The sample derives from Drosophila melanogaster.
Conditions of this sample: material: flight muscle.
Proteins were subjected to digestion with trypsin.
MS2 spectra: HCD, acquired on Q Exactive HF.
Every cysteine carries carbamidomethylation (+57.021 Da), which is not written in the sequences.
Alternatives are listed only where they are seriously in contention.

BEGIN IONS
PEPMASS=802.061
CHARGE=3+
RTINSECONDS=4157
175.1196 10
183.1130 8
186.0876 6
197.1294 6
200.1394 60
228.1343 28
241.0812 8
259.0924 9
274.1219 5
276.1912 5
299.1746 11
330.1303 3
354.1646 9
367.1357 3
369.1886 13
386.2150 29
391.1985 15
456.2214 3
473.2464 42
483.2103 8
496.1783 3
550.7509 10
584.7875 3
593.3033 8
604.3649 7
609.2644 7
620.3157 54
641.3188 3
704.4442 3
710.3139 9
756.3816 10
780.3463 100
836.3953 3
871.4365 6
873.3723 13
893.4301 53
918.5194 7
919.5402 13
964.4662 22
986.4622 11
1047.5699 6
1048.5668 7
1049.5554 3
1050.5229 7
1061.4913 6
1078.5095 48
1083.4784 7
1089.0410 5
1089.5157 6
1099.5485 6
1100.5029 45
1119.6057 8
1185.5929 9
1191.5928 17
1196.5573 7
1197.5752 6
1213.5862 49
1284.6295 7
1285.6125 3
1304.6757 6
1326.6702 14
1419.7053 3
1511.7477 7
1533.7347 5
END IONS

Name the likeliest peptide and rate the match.
NLYTLEHNDIINALCFSPNR - 99%

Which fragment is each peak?
ion	m/z
y1	175.1196
NA internal	186.0876
a2	200.1394
b2	228.1343
LC internal	274.1219
HND internal	367.1357
y3-NH3	369.1886
y3	386.2150
b3	391.1985
y4-NH3	456.2214
y4	473.2464
EHND internal	496.1783
b9++	550.7509
y5	620.3157
b13++	756.3816
y6	780.3463
b7	871.4365
y7	893.4301
y8	964.4662
y9-NH3	1061.4913
y9	1078.5095
b9-NH3	1083.4784
b9	1100.5029
a10	1185.5929
y10	1191.5928
b10-NH3	1196.5573
b10	1213.5862
y11	1304.6757
b11	1326.6702
y12	1419.7053
b13	1511.7477